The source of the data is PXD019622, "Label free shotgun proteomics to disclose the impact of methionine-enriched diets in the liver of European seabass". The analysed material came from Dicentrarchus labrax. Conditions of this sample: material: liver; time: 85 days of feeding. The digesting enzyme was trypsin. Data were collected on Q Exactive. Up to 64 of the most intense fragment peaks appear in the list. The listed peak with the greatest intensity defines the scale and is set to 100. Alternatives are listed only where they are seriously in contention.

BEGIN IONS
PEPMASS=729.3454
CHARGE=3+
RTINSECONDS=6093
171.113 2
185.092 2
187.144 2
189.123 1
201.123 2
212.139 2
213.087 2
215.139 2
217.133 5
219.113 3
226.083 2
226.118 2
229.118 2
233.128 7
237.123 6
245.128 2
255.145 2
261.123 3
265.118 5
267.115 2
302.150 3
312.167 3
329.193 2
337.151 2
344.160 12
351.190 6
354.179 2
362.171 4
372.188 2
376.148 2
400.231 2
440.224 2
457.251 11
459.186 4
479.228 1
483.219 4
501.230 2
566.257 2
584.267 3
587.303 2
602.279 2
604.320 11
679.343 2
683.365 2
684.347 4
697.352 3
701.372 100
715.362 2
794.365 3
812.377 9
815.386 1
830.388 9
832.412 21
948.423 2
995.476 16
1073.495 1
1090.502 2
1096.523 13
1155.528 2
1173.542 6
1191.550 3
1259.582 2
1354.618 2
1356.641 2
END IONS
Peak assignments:
- int(DP-CO), 185.092
- int(TI-CO), 187.144
- int(ID-CO), 201.123
- int(DP), 213.087
- int(TI), 215.139
- int(PF-CO), 217.133
- b2-H2O, 226.083
- int(AGP), 226.118
- int(ID), 229.118
- int(PY-CO), 233.128
- int(YT-CO), 237.123
- int(PF), 245.128
- y2-NH3, 255.145
- int(PY), 261.123
- int(YT), 265.118
- int(PFG), 302.150
- y3-NH3, 312.167
- y3, 329.193
- int(PYT-H2O), 344.160
- y7 2+, 351.190
- b3-H2O, 354.179
- int(PYT), 362.171
- b3, 372.188
- int(DPY), 376.148
- y4, 400.231
- y5-NH3, 440.224
- y5, 457.251
- b4-H2O, 483.219
- b4, 501.230
- b5-H2O, 584.267
- b5, 602.279
- y6, 604.320
- y7-NH3, 684.347
- b6-H2O, 697.352
- y7, 701.372
- b6, 715.362
- b7-H2O, 812.377
- y8-NH3, 815.386
- b7, 830.388
- y8, 832.412
- y9, 995.476
- b9, 1090.502
- y10, 1096.523
- b10-H2O, 1173.542
- b10, 1191.550
- y11, 1259.582
- b11, 1354.618
- y12, 1356.641
Potential peptides:
#1 ENKETIDPYTYMPFGAGPR - 99%
Elemental formula: C98H144N24O31S
Theoretical neutral mass: 2185.0150 Da
Bond coverage: 14 of 18
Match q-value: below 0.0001
Residues whose order the peaks leave open: E1-K3, G17-R19